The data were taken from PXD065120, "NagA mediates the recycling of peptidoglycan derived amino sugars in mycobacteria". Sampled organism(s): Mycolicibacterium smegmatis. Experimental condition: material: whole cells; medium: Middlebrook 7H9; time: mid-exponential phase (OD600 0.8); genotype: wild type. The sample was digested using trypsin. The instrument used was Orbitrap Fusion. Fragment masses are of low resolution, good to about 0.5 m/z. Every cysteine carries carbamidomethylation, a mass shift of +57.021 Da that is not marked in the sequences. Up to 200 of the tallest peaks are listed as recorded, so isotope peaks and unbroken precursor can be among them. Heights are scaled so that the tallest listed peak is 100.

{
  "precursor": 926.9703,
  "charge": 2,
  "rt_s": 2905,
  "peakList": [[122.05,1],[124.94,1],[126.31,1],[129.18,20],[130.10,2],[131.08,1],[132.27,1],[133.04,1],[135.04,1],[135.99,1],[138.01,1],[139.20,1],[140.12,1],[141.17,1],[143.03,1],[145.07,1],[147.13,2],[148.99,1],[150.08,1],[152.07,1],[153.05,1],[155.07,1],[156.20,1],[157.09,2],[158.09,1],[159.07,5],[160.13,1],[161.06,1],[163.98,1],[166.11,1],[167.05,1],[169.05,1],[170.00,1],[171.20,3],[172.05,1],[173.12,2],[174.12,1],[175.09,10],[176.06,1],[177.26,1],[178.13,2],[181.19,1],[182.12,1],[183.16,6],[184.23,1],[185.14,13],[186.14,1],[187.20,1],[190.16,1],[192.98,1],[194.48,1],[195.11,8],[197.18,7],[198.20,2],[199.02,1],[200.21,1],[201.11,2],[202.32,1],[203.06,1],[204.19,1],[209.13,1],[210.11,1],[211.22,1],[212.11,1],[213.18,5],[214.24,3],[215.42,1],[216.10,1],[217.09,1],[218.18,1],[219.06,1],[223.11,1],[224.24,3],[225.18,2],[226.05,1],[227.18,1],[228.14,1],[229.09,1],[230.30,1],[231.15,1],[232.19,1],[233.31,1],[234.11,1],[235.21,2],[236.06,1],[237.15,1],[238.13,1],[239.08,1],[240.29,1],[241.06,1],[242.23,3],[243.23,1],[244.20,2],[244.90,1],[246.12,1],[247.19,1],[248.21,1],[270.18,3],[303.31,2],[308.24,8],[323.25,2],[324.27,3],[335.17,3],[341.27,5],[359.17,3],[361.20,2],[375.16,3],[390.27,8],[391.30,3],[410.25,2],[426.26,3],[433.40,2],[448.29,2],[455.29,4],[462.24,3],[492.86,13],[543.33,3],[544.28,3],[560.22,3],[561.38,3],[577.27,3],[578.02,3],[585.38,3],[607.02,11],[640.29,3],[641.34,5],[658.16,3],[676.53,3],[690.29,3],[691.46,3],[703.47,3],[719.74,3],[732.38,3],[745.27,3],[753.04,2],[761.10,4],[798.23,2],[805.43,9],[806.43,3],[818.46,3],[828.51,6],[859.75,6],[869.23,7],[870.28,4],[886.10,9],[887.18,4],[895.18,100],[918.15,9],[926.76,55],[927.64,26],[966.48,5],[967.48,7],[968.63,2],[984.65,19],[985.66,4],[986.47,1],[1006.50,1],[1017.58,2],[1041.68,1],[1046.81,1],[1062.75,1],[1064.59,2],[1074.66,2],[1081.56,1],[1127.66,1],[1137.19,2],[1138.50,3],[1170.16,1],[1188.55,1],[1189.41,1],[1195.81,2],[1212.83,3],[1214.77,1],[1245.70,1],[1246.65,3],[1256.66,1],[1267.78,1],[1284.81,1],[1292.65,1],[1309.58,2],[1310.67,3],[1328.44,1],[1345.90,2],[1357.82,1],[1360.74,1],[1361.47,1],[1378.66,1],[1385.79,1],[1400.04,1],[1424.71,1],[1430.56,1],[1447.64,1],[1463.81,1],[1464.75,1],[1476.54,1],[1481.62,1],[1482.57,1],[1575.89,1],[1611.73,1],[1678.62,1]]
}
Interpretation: GHLM[Oxidation]ADIDPLRLDNTR
Match confidence: 99%
Lower-ranked matches: none
Formula: C77H129N25O26S; Error: -0.0 ppm; Explained intensity: 18%; Bonds covered: 8 of 15; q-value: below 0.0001; Protein match: Multifunctional 2-oxoglutarate metabolism enzyme (kgd, A0R2B1); Residues: 381-396; Order not shown by the fragments: G1-H2, A5-D6, I7-D8, L10-D13, N14-T15
Labelled peaks: 175.09: y(1)+, 195.11: b(2)+, 308.24: b(3)+, 390.27: y(3)+, 391.30: y(3)+ iso1, 455.29: b(4)+, 492.86: y(8)++, 607.02: y(10)++, 641.34: b(6)+, 918.15: p-H2O++, 966.48: b(9)+, 984.65: y(8)+, 985.66: y(8)+ iso1, 1212.83: y(10)+, 1310.67: y(11)-NH3+